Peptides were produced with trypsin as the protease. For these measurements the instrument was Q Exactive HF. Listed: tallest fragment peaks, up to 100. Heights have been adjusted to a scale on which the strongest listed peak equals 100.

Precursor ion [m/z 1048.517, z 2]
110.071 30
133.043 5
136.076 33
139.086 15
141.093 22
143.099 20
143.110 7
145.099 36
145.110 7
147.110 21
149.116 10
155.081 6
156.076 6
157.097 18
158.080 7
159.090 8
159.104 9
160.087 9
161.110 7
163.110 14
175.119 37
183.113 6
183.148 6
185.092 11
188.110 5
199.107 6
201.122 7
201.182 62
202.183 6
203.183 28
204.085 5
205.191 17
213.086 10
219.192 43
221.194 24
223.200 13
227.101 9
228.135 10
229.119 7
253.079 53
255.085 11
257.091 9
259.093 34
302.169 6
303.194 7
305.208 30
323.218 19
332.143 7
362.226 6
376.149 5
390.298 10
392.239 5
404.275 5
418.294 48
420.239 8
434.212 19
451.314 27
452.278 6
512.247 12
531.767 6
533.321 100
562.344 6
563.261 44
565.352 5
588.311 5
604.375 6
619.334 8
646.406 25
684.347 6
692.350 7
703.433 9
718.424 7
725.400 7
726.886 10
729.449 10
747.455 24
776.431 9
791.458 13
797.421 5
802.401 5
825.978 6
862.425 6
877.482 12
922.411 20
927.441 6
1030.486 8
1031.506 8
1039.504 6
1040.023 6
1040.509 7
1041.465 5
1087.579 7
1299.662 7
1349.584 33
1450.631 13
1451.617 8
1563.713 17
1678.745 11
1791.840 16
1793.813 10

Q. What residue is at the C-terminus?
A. Arginine, symbol R.

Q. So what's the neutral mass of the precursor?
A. A neutral mass of 2095.019 Da follows from (m/z − 1.00728) × 2.

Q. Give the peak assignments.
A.
y1: 175.119
y4: 434.212
y5: 563.261
y8: 922.411
y12: 1349.584
y13: 1450.631
y14: 1563.713
y15: 1678.745
b1: 418.294
b2: 533.321
b3: 646.406
b4: 747.455
b4-18: 729.449
a1: 390.298
precursor-18^2+: 1039.504

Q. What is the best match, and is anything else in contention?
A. {"(itraq8)-LDITPSQDMLDEGMAR": "almost certain"}

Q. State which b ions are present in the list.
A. b1, b2, b3 and b4.

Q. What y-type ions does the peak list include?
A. y1, y4, y5, y8, y12, y13, y14 and y15.

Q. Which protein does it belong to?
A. Isoleucine--tRNA ligase, cytoplasmic (C7M84_018898, A0A3R7NPF7), residues 1069 to 1084; the same sequence is also encoded elsewhere (other genes: 1).